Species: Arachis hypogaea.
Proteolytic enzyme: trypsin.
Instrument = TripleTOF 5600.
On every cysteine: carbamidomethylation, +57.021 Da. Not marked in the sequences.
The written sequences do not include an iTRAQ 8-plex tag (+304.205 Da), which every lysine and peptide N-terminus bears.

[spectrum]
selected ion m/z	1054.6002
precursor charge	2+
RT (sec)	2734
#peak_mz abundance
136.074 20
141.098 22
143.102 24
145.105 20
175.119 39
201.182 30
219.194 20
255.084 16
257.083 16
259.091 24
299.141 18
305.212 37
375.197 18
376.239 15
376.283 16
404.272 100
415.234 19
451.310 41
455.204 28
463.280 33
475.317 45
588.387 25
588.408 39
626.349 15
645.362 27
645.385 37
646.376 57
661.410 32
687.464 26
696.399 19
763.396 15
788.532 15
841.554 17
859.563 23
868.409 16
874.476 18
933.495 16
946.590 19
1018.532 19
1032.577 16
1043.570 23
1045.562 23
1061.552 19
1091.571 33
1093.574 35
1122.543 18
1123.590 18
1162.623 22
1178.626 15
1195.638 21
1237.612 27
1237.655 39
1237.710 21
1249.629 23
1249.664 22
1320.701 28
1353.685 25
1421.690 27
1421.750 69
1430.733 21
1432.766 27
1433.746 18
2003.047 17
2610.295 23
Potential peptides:
* VAIVTASTQGIGFAIAER - very high, 99%
Error: -4.1 ppm
Matched intensity: 28%
Backbone bonds with an ion: 9 of 17
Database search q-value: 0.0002
Protein's organism: Arachis hypogaea
Order taken from the database: V1-A2, T8-I11, G12-I15, A16-E17
Fragment annotation: y14 at 1421.750 | b2 at 475.317 | y1 at 175.119 | b3 at 588.408 | tag ion at 305.212 | y13 at 1320.701 | b4 at 687.464 | y10-H2O at 1043.570 | b6 at 859.563 | y12 at 1249.664 | y11 at 1162.623 | b7 at 946.590 | y3 at 375.197 | b6-H2O at 841.554 | a1 at 376.283 | b5 at 788.532 | y7 at 763.396